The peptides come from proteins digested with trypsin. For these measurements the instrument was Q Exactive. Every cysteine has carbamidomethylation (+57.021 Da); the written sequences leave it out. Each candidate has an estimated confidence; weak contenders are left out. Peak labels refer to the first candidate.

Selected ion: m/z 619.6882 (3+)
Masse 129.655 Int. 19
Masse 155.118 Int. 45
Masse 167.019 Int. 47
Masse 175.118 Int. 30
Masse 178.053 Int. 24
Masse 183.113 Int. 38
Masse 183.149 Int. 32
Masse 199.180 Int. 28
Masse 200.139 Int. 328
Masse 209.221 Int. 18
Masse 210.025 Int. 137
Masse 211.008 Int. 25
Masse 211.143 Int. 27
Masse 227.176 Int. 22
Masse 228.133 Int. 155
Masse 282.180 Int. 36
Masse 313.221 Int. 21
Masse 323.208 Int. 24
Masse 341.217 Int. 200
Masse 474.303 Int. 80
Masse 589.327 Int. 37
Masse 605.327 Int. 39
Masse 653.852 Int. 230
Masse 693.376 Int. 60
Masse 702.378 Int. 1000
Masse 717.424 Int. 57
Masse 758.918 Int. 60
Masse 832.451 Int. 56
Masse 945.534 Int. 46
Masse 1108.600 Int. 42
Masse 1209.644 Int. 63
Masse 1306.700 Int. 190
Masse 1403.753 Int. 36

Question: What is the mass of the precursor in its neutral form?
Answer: Neutral mass: 1856.043 Da; formula: (m/z − 1.00728) × 3.

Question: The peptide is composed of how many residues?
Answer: Its length is 16 residues.

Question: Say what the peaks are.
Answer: 702.378 is y(12)²⁺; 200.139 is a(2); 653.852 is y(11)²⁺; 341.217 is b(3); 1306.700 is y(11); 228.133 is b(2); 474.303 is y(4); 1209.644 is y(10); 693.376 is y(12)-H2O²⁺; 758.918 is y(13)²⁺; 717.424 is y(6); 832.451 is y(7); 945.534 is y(8); 1108.600 is y(9); 605.327 is y(10)²⁺; 589.327 is y(5); 1403.753 is y(12); 183.149 is int. LP-CO; 175.118 is y(1); 199.180 is int. LL-CO; 211.143 is int. LP; 323.208 is b(3)-H2O; 227.176 is int. LL; 313.221 is a(3)

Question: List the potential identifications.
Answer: NLLLPPTYLDKDSIVR [near certain, 99%]

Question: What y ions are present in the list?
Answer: y1, y4, y5, y6, y7, y8, y9, y10, y11, y12 and y13.

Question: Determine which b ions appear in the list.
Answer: b2 and b3.

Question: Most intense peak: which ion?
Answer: The ion y(12)²⁺ gives the peak at m/z 702.378; it corresponds to the last 12 residues (PPTYLDKDSIVR), charge 2+.